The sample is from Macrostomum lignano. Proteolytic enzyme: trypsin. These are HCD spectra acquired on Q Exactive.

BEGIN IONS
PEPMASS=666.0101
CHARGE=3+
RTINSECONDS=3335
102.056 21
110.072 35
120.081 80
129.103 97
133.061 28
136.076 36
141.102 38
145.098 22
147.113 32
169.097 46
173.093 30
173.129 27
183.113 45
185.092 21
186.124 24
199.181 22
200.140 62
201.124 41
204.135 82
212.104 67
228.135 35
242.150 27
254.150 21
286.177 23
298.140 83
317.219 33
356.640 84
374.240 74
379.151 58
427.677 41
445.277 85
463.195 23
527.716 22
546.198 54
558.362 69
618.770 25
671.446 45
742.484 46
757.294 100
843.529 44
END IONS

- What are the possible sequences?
  SPSC[+57.0215]NPNPAEVTALIAGLGK
Est. probability: 98%
Competing matches: nothing close

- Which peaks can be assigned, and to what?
  757.29: b7; 129.10: y1-18; 445.28: y5; 298.14: int. PAE; 204.14: y2; 374.24: y4; 558.36: y6; 546.20: b5; 742.48: y8; 671.45: y7; 843.53: y9; 228.14: int. GLG; 317.22: y3; 147.11: y1; 242.15: int. IAG; 186.12: y2-18; 286.18: int. TAL; 102.06: imm(E); 185.09: b2

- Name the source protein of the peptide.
  Profilin (BOX15_Mlig019672g1, A0A267EYG3), residues 55 to 74 (not unique: other genes encoding it, 1).

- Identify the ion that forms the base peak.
  Identity of m/z 757.294: b7 - the first 7 residues (SPSCNPN), charge 1+.

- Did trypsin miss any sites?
  None.